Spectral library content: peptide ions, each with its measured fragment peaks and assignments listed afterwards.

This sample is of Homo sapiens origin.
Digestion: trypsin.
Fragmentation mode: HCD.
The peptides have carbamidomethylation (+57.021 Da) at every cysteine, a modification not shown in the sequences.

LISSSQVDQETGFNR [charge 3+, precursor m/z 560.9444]
464.250=100%
199.181=86% = a2
297.120=84%
493.248=77% = y4
594.297=73% = y5
175.119=62% = y1
674.389=45%
129.102=45%
723.344=43% = y6
120.081=40% = Imm-F
227.176=40% = b2
966.428=40% = y8
173.092=37%
369.225=32%
315.130=31%
595.309=24%
147.113=19%
110.072=17%
185.165=16%
216.097=16% = internal-SQ
851.393=15% = y7
289.161=14% = y2
390.158=14%
834.380=14% = y7-17
136.076=14%
145.097=14%
201.123=13% = internal-IS
352.161=13%
183.077=13%
130.087=12%
436.230=12% = y3
213.160=12%
949.399=12% = y8-17
170.093=11%
1340.118=11%
155.081=11%
1183.147=11%
452.245=10%
244.094=10% = internal-DQ
372.153=10%
Estimated probability: 99%

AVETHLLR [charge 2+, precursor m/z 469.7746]
768.436=100% = y6
143.118=90% = a2
639.394=50% = y5
171.113=34% = b2
538.346=30% = y4
401.287=27% = y3
375.717=25% = y6-18^2
175.119=19% = y1
320.201=17% = y5^2
269.677=17% = y4^2
434.256=16% = y7^2
750.425=14% = y6-18
288.203=13% = y2
384.721=13% = y6^2
110.072=10% = Imm-H
350.146=7% = internal-ETH-18
481.242=5% = internal-ETHL
461.271=5%
239.114=5% = internal-TH
251.150=5% = internal-HL
368.156=4% = internal-ETH
352.197=4% = internal-THL
300.156=4% = b3
463.231=4%
367.212=4%
201.124=4% = internal-VE-28
366.712=3%
460.769=3% = precursor-18^2
213.087=3%
229.118=3% = internal-VE
425.249=3% = y7-18^2
521.319=3% = y4-17
867.506=3% = y7
136.076=3%
223.155=3% = internal-HL-28
622.377=2%
510.267=2%
322.152=2%
538.269=2%
346.226=2%
Estimated probability: 99%

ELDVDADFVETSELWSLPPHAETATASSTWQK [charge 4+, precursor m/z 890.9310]
806.398=100% = y15^2
159.093=28% = Imm-W
999.998=27% = y18^2+i
999.498=17% = y18^2
906.450=15% = y17^2
863.436=14%
340.154=11% = b3-18
130.066=11%
862.945=10% = y16^2
1004.470=10% = b9
215.140=9% = a2
1133.512=8% = b10
905.392=8% = b8
1611.795=8% = y15
709.845=8% = y13^2+i
1612.764=8%
439.220=7% = b4-18
411.225=7%
358.162=7% = b3
709.348=7% = y13^2
797.390=6% = y15-18^2
1056.036=6% = y19^2
758.341=6%
908.450=6% = y8
990.989=6% = y18-17^2
643.289=6% = b6
1280.630=6% = y12
625.286=5% = b6-18
1514.718=5% = y14
120.082=5% = Imm-F
554.249=5% = b5-18
1515.745=5%
1209.584=5% = y11
132.082=5%
225.125=5% = b2-18
1080.525=5% = y10
736.364=5% = y6
243.135=4% = b2
649.333=4% = y5
1337.625=4%
Estimated probability: 99%

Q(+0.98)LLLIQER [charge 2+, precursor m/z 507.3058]
545.307=100% = y4
658.391=91% = y5
771.476=65% = y6
215.140=58% = a2
432.223=46% = y3
243.135=29% = b2
197.130=17%
175.120=17% = y1
338.209=16% = b3-18
199.181=16% = internal-LL-28
227.176=10% = internal-LL
225.125=9% = b2-18
356.220=8% = b3
415.196=7% = y3-17
304.163=7% = y2
136.076=6%
196.146=6%
497.809=5%
214.156=5% = internal-IQ-28
423.299=5%
397.184=4%
242.151=4% = internal-IQ
414.211=4% = y3-18
528.279=4% = y4-17
355.236=4% = internal-LIQ
224.140=4%
398.172=3%
884.559=3% = y7
451.296=3% = b4-18
129.067=3%
766.461=3%
443.241=2%
383.734=2%
754.452=2% = y6-17
641.368=2% = y5-17
211.145=2%
814.406=2%
310.213=2%
572.271=2%
701.312=2%
Estimated probability: 99%

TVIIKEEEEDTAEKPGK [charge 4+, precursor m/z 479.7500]
173.128=100% = a2
301.186=36% = y3
745.351=33% = y13^2
129.102=32% = y1-18
199.180=24% = internal-II-28
201.123=23% = b2
629.362=19% = y6
558.324=14% = y5
454.972=13%
572.626=13% = y15^3
681.306=11% = y12^2
730.408=11% = y7
365.707=9% = y7^2
760.304=9%
429.280=8% = y4
801.895=8% = y14^2
845.430=7% = y8
736.343=7% = y13-18^2
128.107=7%
986.471=6%
464.961=6%
497.238=6% = y13^3
441.915=6%
601.340=6%
185.164=6%
613.843=6%
240.134=5%
465.952=5%
534.931=5% = y14^3
587.326=4%
672.297=4% = y12-18^2
227.174=4% = internal-II
470.250=4%
147.112=4% = y1
645.272=4%
442.242=4%
423.219=4% = y8^2
729.396=4%
566.958=4%
283.175=4% = y3-18
Estimated probability: 99%